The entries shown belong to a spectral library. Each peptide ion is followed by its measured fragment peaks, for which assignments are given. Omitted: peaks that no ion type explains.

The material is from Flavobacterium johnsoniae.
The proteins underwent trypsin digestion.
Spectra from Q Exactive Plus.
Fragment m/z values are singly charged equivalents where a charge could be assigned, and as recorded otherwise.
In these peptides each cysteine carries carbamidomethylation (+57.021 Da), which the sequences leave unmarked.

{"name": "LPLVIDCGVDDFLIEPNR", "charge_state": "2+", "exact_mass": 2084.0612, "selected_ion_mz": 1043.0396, "MZ": [1549.6926, 1662.7728, 211.1440, 386.2149, 423.2971, 1434.6678, 310.2122, 324.2290, 395.3019, 1274.6396, 183.1497, 2085.0576, 1118.5493, 888.4897, 515.2583, 1003.5153, 1762.8376, 741.4220, 1761.8483, 628.3434, 651.4109, 1971.9919, 1874.9344, 175.1192, 508.3903, 1217.6146, 536.3820, 1645.7498, 538.3231, 323.1379, 369.1898, 341.1488], "h": [100, 89, 59, 54, 53, 48, 47, 44, 42, 33, 29, 29, 28, 25, 25, 23, 20, 15, 13, 12, 9, 9, 9, 8, 7, 7, 7, 5, 5, 5, 4, 3], "ann": ["y13+", "y14+", "b2+", "y3+", "b4+", "y12+", "int. PLV", "b3+", "a4+", "y11+", "a2+", "p+", "y9+", "y7+", "y4+", "y8+", "y15+ iso1", "y6+", "y15+", "y5+", "b6+", "y17+", "y16+", "y1+", "a5+", "y10+", "b5+", "y14-NH3+", "int. PLVID", "int. EPN-H2O", "y3-NH3+", "int. EPN"]}
Estimated confidence: 99%

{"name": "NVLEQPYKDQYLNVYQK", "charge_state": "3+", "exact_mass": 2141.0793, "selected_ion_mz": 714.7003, "MZ": [186.1235, 1558.7885, 1928.9713, 214.1184, 1669.8242, 438.2351, 1815.8795, 1170.5750, 651.3477, 1298.6765, 834.9276, 764.4286, 327.2025, 215.1390, 927.4881, 243.1331, 275.1702, 371.1918, 257.1603, 537.3010, 1055.5472, 899.4431, 1541.7621, 899.9327, 233.1279, 258.1444, 389.2169, 292.1288, 258.1088, 731.3663, 261.1230, 228.1343, 240.0978, 456.2466, 1038.5195, 1215.5911, 956.4807, 844.4193, 504.2470, 795.3674, 309.1925, 632.3054, 1153.5583], "h": [100, 71, 50, 49, 43, 28, 24, 15, 15, 14, 12, 12, 12, 12, 12, 10, 10, 7, 7, 7, 7, 6, 6, 6, 6, 5, 5, 5, 5, 5, 4, 4, 4, 3, 3, 3, 3, 3, 3, 3, 3, 3, 2], "ann": ["a2+", "y12+", "y15+", "b2+", "y13-NH3+", "y3+", "y14+", "y9+", "y5+", "y10+", "y13-H2O++", "y6+", "b3+", "int. LE-CO", "y7+", "int. LE", "y2+", "int. LEQ", "y2-H2O+", "y4+", "y8+", "y14-H2O++", "y12-NH3+", "y14-NH3++", "int. PY-CO", "y2-NH3+", "int. PYK", "int. QY", "int. EQ", "y11++", "int. PY", "int. LN", "int. EQ-H2O", "b4+", "y8-NH3+", "b10+", "y15-NH3++", "b7+", "int. PYKD", "int. PYKDQY", "b3-H2O+", "int. PYKDQ", "y9-NH3+"]}
Estimated confidence: 99%

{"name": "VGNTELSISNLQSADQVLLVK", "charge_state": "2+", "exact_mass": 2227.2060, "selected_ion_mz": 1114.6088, "MZ": [1414.7863, 1527.8658, 972.5685, 1327.7469, 1728.0002, 1614.9111, 1100.6199, 683.3261, 699.4770, 246.1809, 885.5267, 597.2928, 596.3032, 501.2316, 1105.5938, 472.3498, 814.5024, 483.2188, 359.2644, 315.1653, 614.3157, 1213.7137, 1083.6124, 701.3414, 402.1609, 571.4201, 797.4003], "h": [100, 61, 54, 38, 30, 30, 24, 22, 21, 16, 15, 15, 15, 14, 13, 13, 12, 12, 11, 11, 11, 11, 11, 8, 7, 7, 6], "ann": ["y13+", "y14+", "y9+", "y12+", "y16+", "y15+", "y10+", "b7-H2O+", "y6+", "y2+", "y8+", "b6-NH3+", "b6-H2O+", "b5+", "p-H2O++", "y4+", "y7+", "b5-H2O+", "y3+", "int. ISN", "b6+", "y11+", "y10-NH3+", "b7+", "int. GNTE", "y5+", "b8-NH3+"]}
Estimated confidence: 99%

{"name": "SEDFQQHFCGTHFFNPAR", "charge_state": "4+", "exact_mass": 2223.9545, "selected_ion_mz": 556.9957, "MZ": [189.0869, 604.3199, 751.3900, 1353.6101, 217.0811, 457.2524, 745.8326, 175.1188, 343.2096, 670.3030, 888.4451, 444.7265, 285.1352, 800.8542, 801.3441, 603.7762], "h": [100, 87, 80, 47, 34, 24, 22, 21, 20, 18, 13, 13, 10, 10, 7, 6], "ann": ["a2+", "y5+", "y6+", "y11+", "b2+", "y4+", "y12++", "y1+", "y3+", "y16+++", "y7+", "y7++", "int. HF", "y13-H2O++", "y13-NH3++", "y10++"]}
Estimated confidence: 99%

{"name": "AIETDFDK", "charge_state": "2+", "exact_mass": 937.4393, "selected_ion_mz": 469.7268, "MZ": [86.0970, 157.1335, 84.0814, 129.1024, 120.0810, 147.1126, 185.1288, 736.3150, 409.2081, 262.1397, 625.2824, 84.0450, 130.0863, 74.0607, 88.0399, 524.2347, 102.0553, 244.1286], "h": [100, 88, 34, 33, 24, 21, 16, 15, 13, 12, 10, 10, 7, 5, 5, 4, 4, 3], "ann": ["immonium L/I", "a2+", "immonium K-NH3", "y1-H2O+", "immonium F", "y1+", "b2+", "y6-H2O+", "y3+", "y2+", "y5+", "immonium E-H2O", "y1-NH3+", "immonium T", "immonium D", "y4+", "immonium E", "y2-H2O+"]}
Estimated confidence: 99%

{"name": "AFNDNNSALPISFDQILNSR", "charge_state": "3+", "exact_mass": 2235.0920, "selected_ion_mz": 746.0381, "MZ": [1079.5483, 489.2786, 324.2280, 845.4473, 730.4191, 992.5186, 1289.6991, 602.3618, 376.1928, 930.3981, 1192.6228, 298.1762, 280.1649, 560.2698, 817.3128, 191.1175, 645.3430, 947.4233, 262.1505, 688.3323, 816.3247, 834.3316, 713.3992], "h": [100, 48, 46, 42, 34, 30, 26, 20, 15, 15, 12, 9, 9, 8, 8, 8, 8, 8, 7, 6, 5, 5, 5], "ann": ["y9+", "y4+", "int. LPI", "y7+", "y6+", "y8+", "y11+", "y5+", "y3+", "b9-NH3+", "y10+", "int. PIS", "int. PIS-H2O", "int. PISFD", "b8-NH3+", "a2+", "y11++", "b9+", "y2+", "int. PISFDQ", "b8-H2O+", "b8+", "y6-NH3+"]}
Estimated confidence: 99%